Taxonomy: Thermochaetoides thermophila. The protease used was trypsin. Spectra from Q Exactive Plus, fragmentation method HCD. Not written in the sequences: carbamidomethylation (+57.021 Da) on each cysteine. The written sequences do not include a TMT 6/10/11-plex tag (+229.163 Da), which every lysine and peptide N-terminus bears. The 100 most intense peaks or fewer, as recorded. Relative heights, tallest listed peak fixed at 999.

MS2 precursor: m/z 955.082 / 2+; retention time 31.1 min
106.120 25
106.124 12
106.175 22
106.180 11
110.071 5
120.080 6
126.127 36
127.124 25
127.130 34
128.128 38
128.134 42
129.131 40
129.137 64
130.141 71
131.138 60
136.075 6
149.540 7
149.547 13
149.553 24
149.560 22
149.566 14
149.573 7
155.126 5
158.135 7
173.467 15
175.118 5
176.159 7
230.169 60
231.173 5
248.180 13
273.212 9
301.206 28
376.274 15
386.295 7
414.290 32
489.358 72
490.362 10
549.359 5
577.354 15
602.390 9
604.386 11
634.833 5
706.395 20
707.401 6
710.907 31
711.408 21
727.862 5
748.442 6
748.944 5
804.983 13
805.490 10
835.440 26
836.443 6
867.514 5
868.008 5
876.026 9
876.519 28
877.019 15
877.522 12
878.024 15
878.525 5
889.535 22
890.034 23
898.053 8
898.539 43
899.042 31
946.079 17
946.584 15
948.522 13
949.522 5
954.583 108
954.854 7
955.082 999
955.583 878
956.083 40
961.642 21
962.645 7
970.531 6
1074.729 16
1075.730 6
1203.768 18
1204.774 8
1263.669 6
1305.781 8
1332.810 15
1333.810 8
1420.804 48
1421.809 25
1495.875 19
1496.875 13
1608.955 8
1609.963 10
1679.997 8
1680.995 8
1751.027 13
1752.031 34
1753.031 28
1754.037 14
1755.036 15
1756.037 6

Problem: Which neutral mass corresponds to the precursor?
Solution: 1908.149 Da = 2 × (m/z − 1.00728).

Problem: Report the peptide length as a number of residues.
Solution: The peptide has 10 residues.

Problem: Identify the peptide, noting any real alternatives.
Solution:
#1 ALYEEIKDKL (prob. 0.99)

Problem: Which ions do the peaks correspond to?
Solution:
126.127 reporter ion
127.124 reporter ion
127.130 reporter ion
128.128 reporter ion
128.134 reporter ion
129.131 reporter ion
129.137 reporter ion
130.141 reporter ion
131.138 reporter ion
136.075 imm Y
230.169 intact tag
231.173 intact tag 13C
273.212 a1
301.206 b1
386.295 a2
414.290 b2
489.358 y2
490.362 y2 13C
549.359 a3
577.354 b3
602.390 y6^2
604.386 y3
706.395 b4
707.401 b4 13C
710.907 b8^2
711.408 b8^2 13C
748.442 y8^2
748.944 y8^2 13C
804.983 y9^2
805.490 y9^2 13C
835.440 b5
836.443 b5 13C
889.535 b9^2
890.034 b9^2 13C
946.079 p-H2O^2
946.584 p-H2O^2 13C
948.522 b6
949.522 b6 13C
955.082 p^2
955.583 p^2 13C
956.083 p^2 13C2
961.642 y4
962.645 y4 13C
1074.729 y5
1075.730 y5 13C
1203.768 y6
1204.774 y6 13C
1305.781 b7
1332.810 y7
1333.810 y7 13C
1420.804 b8
1421.809 b8 13C
1495.875 y8
1496.875 y8 13C
1608.955 y9
1609.963 y9 13C

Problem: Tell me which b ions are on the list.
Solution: b1, b2, b3, b4, b5, b6, b7, b8 and b9.

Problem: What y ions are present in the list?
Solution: y2, y3, y4, y5, y6, y7, y8 and y9.

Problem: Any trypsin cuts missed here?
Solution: 2, on the C-terminal side of K7 and K9.

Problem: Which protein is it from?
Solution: Adenosine 5'-monophosphoramidase HNT1 (CTHT_0017560, G0S2K6, Chaetomium thermophilum), residues 127 to 136.